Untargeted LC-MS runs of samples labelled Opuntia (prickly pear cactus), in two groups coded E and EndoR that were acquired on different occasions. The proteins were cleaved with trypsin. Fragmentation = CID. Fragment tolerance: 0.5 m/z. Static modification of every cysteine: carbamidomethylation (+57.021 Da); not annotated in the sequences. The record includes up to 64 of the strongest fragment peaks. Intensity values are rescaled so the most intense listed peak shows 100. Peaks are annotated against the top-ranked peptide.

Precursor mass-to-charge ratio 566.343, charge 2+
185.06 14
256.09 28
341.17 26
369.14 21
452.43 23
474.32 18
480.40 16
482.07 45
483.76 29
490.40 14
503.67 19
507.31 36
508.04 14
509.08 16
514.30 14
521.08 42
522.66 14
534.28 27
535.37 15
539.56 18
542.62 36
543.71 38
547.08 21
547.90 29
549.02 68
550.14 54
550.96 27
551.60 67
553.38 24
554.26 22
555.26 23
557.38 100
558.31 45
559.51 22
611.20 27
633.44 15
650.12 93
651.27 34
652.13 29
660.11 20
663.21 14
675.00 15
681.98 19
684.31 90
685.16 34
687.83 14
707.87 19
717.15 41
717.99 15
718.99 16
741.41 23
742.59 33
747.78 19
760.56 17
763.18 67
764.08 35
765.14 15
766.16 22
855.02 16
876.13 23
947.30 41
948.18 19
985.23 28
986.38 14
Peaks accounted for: 521.08 y4, 650.12 y5 +E, 763.18 y6 +L, 947.30 y8 +AL, 369.14 b4, 482.07 b5 +L, 611.20 b6 +E, 985.23 b9 +NFI, 557.38 prec-H2O^2, 651.27 y5+i, 764.08 y6+i, 948.18 y8+i, 986.38 b9+i
First choice: LAALLENFIK, 99%
Mods: none
Theoretical neutral mass: 1130.6699 Da
Explained intensity: 30%